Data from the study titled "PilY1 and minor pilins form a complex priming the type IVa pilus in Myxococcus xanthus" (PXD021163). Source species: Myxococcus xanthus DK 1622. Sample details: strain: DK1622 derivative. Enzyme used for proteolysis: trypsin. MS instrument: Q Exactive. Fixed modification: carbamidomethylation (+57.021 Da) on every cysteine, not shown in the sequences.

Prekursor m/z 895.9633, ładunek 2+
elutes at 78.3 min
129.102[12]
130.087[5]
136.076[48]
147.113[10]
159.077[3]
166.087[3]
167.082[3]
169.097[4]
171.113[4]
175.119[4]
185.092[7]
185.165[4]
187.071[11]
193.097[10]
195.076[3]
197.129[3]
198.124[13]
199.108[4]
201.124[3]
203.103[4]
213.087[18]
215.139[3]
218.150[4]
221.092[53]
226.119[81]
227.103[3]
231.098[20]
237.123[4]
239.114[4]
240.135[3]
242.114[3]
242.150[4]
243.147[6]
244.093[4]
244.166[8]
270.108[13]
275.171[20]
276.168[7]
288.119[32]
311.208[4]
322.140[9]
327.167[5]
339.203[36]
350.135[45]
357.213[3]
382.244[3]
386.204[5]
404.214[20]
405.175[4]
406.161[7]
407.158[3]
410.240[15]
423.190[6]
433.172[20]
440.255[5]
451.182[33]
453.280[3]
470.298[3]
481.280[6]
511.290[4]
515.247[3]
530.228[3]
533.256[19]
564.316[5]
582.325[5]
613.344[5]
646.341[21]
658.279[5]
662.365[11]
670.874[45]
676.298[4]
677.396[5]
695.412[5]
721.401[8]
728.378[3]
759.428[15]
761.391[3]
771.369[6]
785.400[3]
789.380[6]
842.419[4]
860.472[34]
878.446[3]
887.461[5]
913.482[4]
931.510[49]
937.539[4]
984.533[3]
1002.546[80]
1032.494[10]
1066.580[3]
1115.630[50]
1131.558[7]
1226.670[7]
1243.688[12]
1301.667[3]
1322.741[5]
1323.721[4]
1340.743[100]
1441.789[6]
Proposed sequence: YGETPQLAATLLEEGAK
Match probability: 99%
Formula: C79H127N19O28 | Matched intensity: 87% | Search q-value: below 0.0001 | Protein match: Iron ABC transporter, periplasmic iron-binding protein (MXAN_0770, Q1DE87) | Position in protein: 53-69 | Organism: Myxococcus xanthus | Residues whose order the peaks leave open: Y1-G2
Peaks accounted for: 147.11 y1 +K | 218.15 y2 +A | 275.17 y3 +G | 404.21 y4 +E | 533.26 y5 +E | 646.34 y6 +L | 759.43 y7 +L | 860.47 y8 +T | 931.51 y9 +A | 1002.55 y10 +A | 1115.63 y11 +L | 1243.69 y12 +Q | 1340.74 y13 +P | 670.87 y13^2 | 1441.79 y14 +T | 721.40 y14^2 | 221.09 b2 +YG | 350.14 b3 +E | 451.18 b4 +T | 676.30 b6 +PQ | 789.38 b7 +L | 1032.49 b10 +AAT | 129.10 y1-H2O | 130.09 y1-NH3 | 201.12 y2-NH3 | 386.20 y4-H2O | 515.25 y5-H2O | 984.53 y10-H2O | 1226.67 y12-NH3 | 613.34 y12-H2O^2 | 1322.74 y13-H2O | 1323.72 y13-NH3 | 662.37 y13-NH3^2 | 433.17 b4-H2O | 530.23 b5-H2O | 658.28 b6-H2O | 771.37 b7-H2O | 193.10 a2 | 322.14 a3 | 423.19 a4 | 159.08 internal-GE-CO | 171.11 internal-TP-CO | 187.07 internal-GE | 197.13 internal-TL-H2O | 198.12 internal-PQ-CO | 199.11 internal-TP | 203.10 internal-ET-CO | 213.09 internal-ET-H2O | 215.14 internal-TL | 226.12 internal-PQ | 231.10 internal-ET | 242.15 internal-QL | 270.11 internal-GET-H2O | 288.12 internal-GET | 327.17 internal-TPQ | 339.20 internal-PQL | 357.21 internal-LAAT | 410.24 internal-PQLA | 481.28 internal-PQLAA | 582.33 internal-PQLAAT | 136.08 imm Y